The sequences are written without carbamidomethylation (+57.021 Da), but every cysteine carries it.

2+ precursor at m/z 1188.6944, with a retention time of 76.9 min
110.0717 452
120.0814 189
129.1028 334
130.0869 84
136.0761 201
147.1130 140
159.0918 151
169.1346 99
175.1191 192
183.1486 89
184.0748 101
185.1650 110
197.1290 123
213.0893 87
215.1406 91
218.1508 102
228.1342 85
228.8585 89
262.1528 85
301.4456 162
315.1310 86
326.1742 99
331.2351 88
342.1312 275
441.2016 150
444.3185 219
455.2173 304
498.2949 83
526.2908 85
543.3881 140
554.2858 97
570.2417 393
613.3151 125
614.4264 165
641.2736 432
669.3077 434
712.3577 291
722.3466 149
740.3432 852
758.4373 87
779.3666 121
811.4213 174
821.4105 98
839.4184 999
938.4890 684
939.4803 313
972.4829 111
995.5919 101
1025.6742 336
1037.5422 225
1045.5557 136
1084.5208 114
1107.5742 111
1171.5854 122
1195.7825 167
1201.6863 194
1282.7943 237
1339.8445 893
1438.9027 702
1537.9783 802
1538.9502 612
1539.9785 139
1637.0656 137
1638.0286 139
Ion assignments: 147.1130 = y1 +K, 218.1508 = y2 +A, 331.2351 = y3 +L, 444.3185 = y4 +L, 543.3881 = y5 +V, 614.4264 = y6 +A, 1025.6742 = y11, 1195.7825 = y13 +GI, 1282.7943 = y14 +S, 1339.8445 = y15 +G, 1438.9027 = y16 +V, 1537.9783 = y17 +V, 1637.0656 = y18 +V, 197.1290 = b2 +VP, 326.1742 = b3 +E, 441.2016 = b4 +D, 554.2858 = b5 +L, 669.3077 = b6 +D, 740.3432 = b7 +A, 839.4184 = b8 +V, 938.4890 = b9 +V, 1037.5422 = b10 +V, 129.1028 = y1-H2O, 130.0869 = y1-NH3, 722.3466 = b7-H2O, 821.4105 = b8-H2O, 169.1346 = a2, 526.2908 = a5, 712.3577 = a7, 811.4213 = a8, 228.1342 = int(GIG), 342.1312 = int(PED), 455.2173 = int(PEDL), 570.2417 = int(PEDLD)
Matches:
1. VPEDLDAVVVGSGIGGLAIAVLLAK	almost certain
Modified residues: none | Molecular formula: C108H186N26O33 | Calculated mass: 2375.3676 Da | Mass error: +2.8 ppm | Bonds covered: 18 of 24 | Measured neutral mass: 2375.374 Da | Order not fixed by the main ion series: V1-P2, G13-I14, G15-I19

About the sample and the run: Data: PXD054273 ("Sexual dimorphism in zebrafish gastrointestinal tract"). Sample source (organism): Danio rerio. Sample conditions: material: gastrointestinal tract. Protease: trypsin. Measured on Q Exactive HF (HCD).